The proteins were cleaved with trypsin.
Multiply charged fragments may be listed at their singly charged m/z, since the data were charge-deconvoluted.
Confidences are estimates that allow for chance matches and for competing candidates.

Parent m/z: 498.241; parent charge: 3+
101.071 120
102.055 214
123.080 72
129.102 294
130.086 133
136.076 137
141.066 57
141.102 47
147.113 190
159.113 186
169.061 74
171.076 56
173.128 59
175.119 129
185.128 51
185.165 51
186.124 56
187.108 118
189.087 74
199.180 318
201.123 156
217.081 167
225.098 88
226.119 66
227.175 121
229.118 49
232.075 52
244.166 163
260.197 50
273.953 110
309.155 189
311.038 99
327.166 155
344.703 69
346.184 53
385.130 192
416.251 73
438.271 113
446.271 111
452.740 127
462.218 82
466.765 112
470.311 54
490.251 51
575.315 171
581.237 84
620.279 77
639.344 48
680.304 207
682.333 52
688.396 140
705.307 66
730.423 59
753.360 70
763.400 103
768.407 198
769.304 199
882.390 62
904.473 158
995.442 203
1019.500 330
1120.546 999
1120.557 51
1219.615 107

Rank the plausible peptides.
EGSVTDSEIEGNKK
Match confidence: 0.99

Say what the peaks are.
mz,ion
102.06,a1+
129.10,y1-H2O+
130.09,y1-NH3+
147.11,y1+
169.06,b2-H2O+
344.70,y6++
446.27,y4+
452.74,y8++
575.32,y5+
682.33,y13++
688.40,y6+
904.47,y8+
1019.50,y9+
1120.55,y10+
1219.62,y11+

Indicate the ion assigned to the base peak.
That's y10+ at m/z 1120.546, in other words the last 10 residues (TDSEIEGNKK), charge 1+.

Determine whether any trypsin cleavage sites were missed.
The missed-cleavage count is 1, with no cut after K13.